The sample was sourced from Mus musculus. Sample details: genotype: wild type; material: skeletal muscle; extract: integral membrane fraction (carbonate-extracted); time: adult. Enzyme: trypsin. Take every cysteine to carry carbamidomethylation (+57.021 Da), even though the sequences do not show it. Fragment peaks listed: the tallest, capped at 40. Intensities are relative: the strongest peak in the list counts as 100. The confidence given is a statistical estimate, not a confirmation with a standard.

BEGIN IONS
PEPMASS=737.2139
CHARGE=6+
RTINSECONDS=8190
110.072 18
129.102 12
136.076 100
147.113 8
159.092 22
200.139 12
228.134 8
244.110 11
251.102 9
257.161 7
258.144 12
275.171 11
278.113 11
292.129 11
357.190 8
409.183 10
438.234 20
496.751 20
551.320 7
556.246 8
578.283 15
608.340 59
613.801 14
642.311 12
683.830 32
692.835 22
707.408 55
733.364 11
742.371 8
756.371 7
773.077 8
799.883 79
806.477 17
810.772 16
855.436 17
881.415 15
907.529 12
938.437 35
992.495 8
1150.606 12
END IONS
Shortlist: {"AEAHFSLVHYAGTVDYNIIGWLDKNKDPLNETVVGLYQK": "99%"}
Modifications: none
Theoretical neutral mass: 4417.2383 Da
Intensity explained: 99%
Backbone bonds with an ion: 24 of 38
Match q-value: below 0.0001
Protein: Myosin-4 (Myh4, Q5SX39)
Species: Mus musculus
Measured neutral mass: 4417.240 Da
Residues whose order the peaks leave open: A1-H4, S6-L7, G20-L29, N30-E31
Assigned peaks: 147.11 [y1], 275.17 [y2], 438.23 [y3], 551.32 [y4], 608.34 [y5], 707.41 [y6], 806.48 [y7], 907.53 [y8], 1150.61 [y10], 773.08 [y20³⁺], 810.77 [y21³⁺], 409.18 [b4], 556.25 [b5], 756.37 [b7], 855.44 [b8], 992.50 [b9], 496.75 [b9²⁺], 578.28 [b10²⁺], 613.80 [b11²⁺], 642.31 [b12²⁺], 692.84 [b13²⁺], 742.37 [b14²⁺], 799.88 [b15²⁺], 881.42 [b16²⁺], 938.44 [b17²⁺], 129.10 [y1-H2O], 257.16 [y2-H2O], 258.14 [y2-NH3], 683.83 [b13-H2O²⁺], 733.36 [b14-H2O²⁺], 200.14 [int(NI-CO)], 228.13 [int(NI)], 244.11 [int(GW)], 278.11 [int(YN)], 292.13 [int(YQ)], 357.19 [int(IGW)], 110.07 [imm H], 136.08 [imm Y], 159.09 [imm W]